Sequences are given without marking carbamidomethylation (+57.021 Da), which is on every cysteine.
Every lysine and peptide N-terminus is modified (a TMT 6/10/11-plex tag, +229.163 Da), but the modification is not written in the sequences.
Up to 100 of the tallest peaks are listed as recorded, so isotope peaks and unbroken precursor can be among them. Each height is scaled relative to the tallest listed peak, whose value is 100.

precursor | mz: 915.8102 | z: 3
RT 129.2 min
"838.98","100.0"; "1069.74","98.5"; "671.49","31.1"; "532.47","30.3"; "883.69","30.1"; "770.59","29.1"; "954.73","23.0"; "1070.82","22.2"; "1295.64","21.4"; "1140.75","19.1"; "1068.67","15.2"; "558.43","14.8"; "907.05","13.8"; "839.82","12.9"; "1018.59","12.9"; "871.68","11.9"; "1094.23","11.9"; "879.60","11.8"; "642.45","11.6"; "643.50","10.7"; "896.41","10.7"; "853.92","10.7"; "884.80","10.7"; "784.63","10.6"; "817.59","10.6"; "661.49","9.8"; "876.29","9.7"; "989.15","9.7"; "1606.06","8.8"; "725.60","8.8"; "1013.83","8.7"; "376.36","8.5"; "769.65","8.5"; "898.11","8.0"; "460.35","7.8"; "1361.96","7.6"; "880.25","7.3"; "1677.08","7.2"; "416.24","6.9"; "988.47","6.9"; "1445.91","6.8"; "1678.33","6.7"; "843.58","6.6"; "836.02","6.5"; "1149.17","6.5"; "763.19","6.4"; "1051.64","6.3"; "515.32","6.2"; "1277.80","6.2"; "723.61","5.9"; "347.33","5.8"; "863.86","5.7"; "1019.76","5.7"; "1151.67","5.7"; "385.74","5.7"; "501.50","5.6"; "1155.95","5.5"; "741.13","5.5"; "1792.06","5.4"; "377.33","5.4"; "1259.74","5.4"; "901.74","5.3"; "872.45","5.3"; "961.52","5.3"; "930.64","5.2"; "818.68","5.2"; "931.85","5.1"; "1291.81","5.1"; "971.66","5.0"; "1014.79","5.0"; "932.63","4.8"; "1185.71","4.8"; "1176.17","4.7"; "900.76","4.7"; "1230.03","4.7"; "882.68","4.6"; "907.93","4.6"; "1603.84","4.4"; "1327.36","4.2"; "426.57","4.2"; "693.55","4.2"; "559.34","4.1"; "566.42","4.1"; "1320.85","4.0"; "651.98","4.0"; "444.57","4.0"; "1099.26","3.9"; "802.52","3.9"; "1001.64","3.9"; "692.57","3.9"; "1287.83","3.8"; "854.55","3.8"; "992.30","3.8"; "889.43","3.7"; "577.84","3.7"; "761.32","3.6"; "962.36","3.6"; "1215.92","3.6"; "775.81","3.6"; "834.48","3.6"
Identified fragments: y1 at 376.36, b3 at 501.50, y2 at 532.47, b4 at 558.43, b4 iso1 at 559.34, y7++ at 566.42, b5 at 671.49, y10++ at 723.61, b6 at 770.59, y12++ at 838.98, b7 at 883.69, b7 iso1 at 884.80, y13++ at 896.41, b8 at 954.73, y6-NH3 at 1001.64, y6 at 1018.59, y6 iso1 at 1019.76, b9 at 1069.74, b9 iso1 at 1070.82, b10 at 1140.75, y19++ at 1151.67, b20++ at 1185.71, y8 at 1291.81, y10 at 1445.91, y12 at 1677.08, y13 at 1792.06
Matches:
  DVGGIVLAN[Deamidated]ACGPCIGQWDRK (98%)
Modified residues: deamidation on N9; Elemental formula: C113[13C]8H195N31[15N]2O35S2; Mass error: -2.0 ppm; Cleavages seen: 15 of 20; Protein match: Aconitate hydratase, mitochondrial (Aco2, Q99KI0); Species: Mus musculus

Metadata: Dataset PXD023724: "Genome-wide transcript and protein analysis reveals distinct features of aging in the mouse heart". The material is from Mus musculus. Experimental condition: strain: Diversity Outbred; material: heart; mixed in run: 10 mice of ages 6, 12 and 18 months, both sexes. Protease used: trypsin. Spectra were recorded on Orbitrap Fusion using CID fragmentation. Fragment m/z values are accurate only to about 0.5.